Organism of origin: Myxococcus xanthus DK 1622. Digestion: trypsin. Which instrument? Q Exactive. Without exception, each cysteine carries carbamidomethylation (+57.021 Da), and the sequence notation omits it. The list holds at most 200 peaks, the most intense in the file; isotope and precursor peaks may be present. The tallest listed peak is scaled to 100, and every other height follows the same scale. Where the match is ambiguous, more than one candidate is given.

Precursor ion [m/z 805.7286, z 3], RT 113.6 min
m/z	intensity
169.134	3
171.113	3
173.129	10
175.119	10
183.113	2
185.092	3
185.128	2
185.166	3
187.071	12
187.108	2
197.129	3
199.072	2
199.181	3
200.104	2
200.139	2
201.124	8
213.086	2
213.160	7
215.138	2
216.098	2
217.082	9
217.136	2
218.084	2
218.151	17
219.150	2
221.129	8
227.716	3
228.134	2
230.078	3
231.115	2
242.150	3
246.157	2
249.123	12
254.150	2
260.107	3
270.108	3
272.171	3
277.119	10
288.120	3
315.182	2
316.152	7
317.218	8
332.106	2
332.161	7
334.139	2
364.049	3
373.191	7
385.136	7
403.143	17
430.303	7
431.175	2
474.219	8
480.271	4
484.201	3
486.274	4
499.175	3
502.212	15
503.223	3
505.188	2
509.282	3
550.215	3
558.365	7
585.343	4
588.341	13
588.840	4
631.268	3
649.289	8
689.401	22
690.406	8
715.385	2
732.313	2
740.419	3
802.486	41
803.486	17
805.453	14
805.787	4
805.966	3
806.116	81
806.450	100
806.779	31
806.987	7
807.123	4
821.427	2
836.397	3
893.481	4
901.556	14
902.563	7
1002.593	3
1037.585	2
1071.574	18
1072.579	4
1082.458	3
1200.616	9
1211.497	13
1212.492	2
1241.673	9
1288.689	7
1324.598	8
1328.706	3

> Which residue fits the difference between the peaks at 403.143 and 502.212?
The peaks are 99.069 apart, matching valine (V) with residue mass 99.068.

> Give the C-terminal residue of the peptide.
K, that is, lysine.

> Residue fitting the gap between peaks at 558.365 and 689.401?
The gap is 131.036, which matches methionine (M), residue mass 131.040.

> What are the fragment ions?
y2+ = 218.15, y3+ = 317.22, y4+ = 430.30, y5+ = 558.37, y6+ = 689.40, y7+ = 802.49, y8+ = 901.56, y9+ = 1002.59, y12+ = 1288.69, b2+ = 187.07, b3+ = 288.12, b4+ = 403.14, b5+ = 502.21, b6+ = 649.29, y2-H2O+ = 200.14, y2-NH3+ = 201.12, b3-H2O+ = 270.11, b4-H2O+ = 385.14, b5-H2O+ = 484.20, b6-H2O+ = 631.27, b7-H2O+ = 732.31, a5+ = 474.22, int(VA) = 171.11, int(VL-CO) = 185.17, int(DT-H2O) = 199.07, int(VL) = 213.16, int(NT) = 216.10, int(DT) = 217.08, int(FT-CO) = 221.13, int(DN) = 230.08, int(FT-H2O) = 231.12, int(QL) = 242.15, int(FT) = 249.12, int(MQ) = 260.11, int(FE) = 277.12, int(TDV) = 316.15, int(DTD) = 332.11, int(FEG) = 334.14, int(LMQ) = 373.19, int(DTDV) = 431.18, int(LMQL) = 486.27, int(DT) isotope = 218.08, y6+ isotope = 690.41, y7+ isotope = 803.49, y8+ isotope = 902.56

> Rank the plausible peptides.
1. ADTDVFTTFEGDNTVLMQLVAK, almost certain